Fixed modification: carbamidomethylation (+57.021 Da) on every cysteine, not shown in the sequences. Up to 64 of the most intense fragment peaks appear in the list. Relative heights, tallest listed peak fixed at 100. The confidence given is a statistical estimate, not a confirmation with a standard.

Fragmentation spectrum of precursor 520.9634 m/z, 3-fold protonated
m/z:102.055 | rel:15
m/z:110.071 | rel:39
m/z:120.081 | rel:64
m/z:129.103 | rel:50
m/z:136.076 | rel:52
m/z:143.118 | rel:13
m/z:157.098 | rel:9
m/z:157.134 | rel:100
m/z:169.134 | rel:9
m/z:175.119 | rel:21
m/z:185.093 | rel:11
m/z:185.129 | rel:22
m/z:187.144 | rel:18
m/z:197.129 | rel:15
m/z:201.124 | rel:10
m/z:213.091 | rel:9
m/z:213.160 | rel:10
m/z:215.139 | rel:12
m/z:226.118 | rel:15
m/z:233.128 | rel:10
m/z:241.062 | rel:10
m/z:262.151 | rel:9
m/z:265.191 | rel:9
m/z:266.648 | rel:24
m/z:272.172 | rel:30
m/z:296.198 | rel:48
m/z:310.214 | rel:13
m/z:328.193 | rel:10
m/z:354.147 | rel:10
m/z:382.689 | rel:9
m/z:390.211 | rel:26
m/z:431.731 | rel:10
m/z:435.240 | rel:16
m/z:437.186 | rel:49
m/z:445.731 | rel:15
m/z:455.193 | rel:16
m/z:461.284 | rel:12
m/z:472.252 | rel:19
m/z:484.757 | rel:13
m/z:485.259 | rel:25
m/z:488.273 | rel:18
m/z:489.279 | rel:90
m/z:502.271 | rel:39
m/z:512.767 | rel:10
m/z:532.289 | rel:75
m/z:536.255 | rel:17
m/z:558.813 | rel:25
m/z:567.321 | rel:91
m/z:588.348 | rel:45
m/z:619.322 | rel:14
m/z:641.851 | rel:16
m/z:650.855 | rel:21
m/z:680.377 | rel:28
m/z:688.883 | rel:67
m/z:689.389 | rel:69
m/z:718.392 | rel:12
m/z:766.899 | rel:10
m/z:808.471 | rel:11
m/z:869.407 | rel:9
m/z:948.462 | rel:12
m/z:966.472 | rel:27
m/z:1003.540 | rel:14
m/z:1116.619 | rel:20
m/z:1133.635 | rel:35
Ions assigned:
m/z 157.134: a2
m/z 567.321: y10²⁺
m/z 689.389: y13²⁺ iso1
m/z 688.883: y13²⁺
m/z 136.076: imm Y
m/z 1133.635: y10
m/z 680.377: y6
m/z 558.813: y10-NH3²⁺
m/z 185.129: b2
m/z 175.119: y1
m/z 1116.619: y10-NH3
m/z 461.284: y8²⁺
m/z 808.471: y7
Peptide call: AIGSVPDLKTYLGAR (probable, 90%)
Chemical formula: C70H117N19O21; Error: +0.8 ppm; Matched intensity: 34%; Cleavages seen: 6 of 14; Residues whose order the peaks leave open: A1-I2, G3-V5, P6-D7, T10-A14

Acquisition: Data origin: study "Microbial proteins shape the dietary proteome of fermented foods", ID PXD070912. Conditions of this sample: material: tempeh; extract: SDS lysate, S-Trap tryptic peptides. For digestion, trypsin was used. How were the spectra acquired? On Orbitrap Exploris 480, using HCD.